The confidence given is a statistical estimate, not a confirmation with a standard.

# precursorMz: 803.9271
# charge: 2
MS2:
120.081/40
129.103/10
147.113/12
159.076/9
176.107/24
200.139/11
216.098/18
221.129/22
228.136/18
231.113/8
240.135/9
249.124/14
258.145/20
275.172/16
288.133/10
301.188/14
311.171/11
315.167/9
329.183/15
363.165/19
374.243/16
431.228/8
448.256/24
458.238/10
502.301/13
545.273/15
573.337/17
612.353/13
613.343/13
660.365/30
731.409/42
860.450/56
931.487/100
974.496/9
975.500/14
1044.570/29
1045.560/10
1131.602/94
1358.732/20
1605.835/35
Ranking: {"FTGGLSLAEASAQVQK": "99%"}
Elemental formula: C70H115N19O24
Calculated mass: 1605.8362 Da
Cleavages seen: 13 of 15
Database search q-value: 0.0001
Observed mass: 1605.840 Da
Stretches of unproven order: F1-T2
Explained peaks:
mz,ion
147.11,y1 +K
275.17,y2 +Q
374.24,y3 +V
502.30,y4 +Q
573.34,y5 +A
660.37,y6 +S
731.41,y7 +A
860.45,y8 +E
931.49,y9 +A
1044.57,y10 +L
1131.60,y11 +S
1358.73,y14 +GGL
249.12,b2 +FT
363.17,b4 +GG
129.10,y1-H2O
258.15,y2-NH3
231.11,b2-H2O
288.13,b3-H2O
458.24,b5-H2O
545.27,b6-H2O
221.13,a2
159.08,internal-TG
200.14,internal-QV-CO
216.10,internal-TGG
228.14,internal-QV
315.17,internal-GGLS
329.18,internal-TGGL
120.08,F immonium

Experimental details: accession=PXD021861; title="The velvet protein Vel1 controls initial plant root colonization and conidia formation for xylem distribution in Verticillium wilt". Derived from Verticillium dahliae JR2. Mycelium grown 72 h in potato dextrose medium; lysate GFP-Trap pull-down, glycine elution, chloroform-methanol precipitation, RapiGest, trypsin digestion, StageTip cleanup; nanoLC on PepMap C18 50 cm column, Q Exactive HF, HCD, label-free quantification. The sample: strain: JR2; material: mycelium; medium: potato dextrose medium; time: 72 h growth; extract: GFP-Trap affinity pull-down. Digestion of the proteins employed trypsin. The experiment used Q Exactive HF as its mass spectrometer. Multiply charged fragments may be listed at their singly charged m/z, since the data were charge-deconvoluted.